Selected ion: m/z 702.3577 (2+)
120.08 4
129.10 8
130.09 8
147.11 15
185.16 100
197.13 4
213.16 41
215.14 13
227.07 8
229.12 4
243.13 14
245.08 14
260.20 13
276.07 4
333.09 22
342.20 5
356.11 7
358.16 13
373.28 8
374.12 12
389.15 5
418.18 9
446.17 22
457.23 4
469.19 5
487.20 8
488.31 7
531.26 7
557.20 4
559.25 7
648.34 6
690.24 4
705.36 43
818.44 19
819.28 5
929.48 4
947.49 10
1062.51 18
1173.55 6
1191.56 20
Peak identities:
ion	m/z
y1	147.11
y2	260.20
y3	373.28
y4	488.31
y5	648.34
y6	705.36
y7	818.44
y8	947.49
y9	1062.51
y10	1191.56
b2	213.16
b3	342.20
b4	457.23
y1-H2O	129.10
y1-NH3	130.09
y8-H2O	929.48
y10-H2O	1173.55
a2	185.16
internal-LE-CO	215.14
internal-ED-H2O	227.07
internal-DI	229.12
internal-LE	243.13
internal-ED	245.08
internal-C(cam)D	276.07
internal-GC(cam)D	333.09
internal-EDE-H2O	356.11
internal-LED	358.16
internal-EDE	374.12
internal-C(cam)DI	389.15
internal-IGC(cam)D	446.17
internal-LEDE	487.20
Candidate peptides:
#1 VLEDEIGC(cam)DIIK | high
Formula: C60H102N14O22S | Monoisotopic mass: 1402.7014 Da | Precursor mass error: -0.4 ppm | Explained intensity: 91% | From protein: KRR1 small subunit processome component (LOC118269206, A0A2H1WNZ0) | Residues: 117-128 | Observed mass: 1402.701 Da

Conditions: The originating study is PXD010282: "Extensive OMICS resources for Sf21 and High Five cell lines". Species in the dataset: Spodoptera frugiperda and Trichoplusia ni. Sample details: strain: Sf21; material: cells; extract: tryptic peptides, high pH reversed-phase prefractionated; method: MaxQuant Andromeda peak list, HCD FTMS. The peptides come from proteins digested with trypsin. Where isotope peaks gave a fragment's charge, it was converted to its singly charged m/z.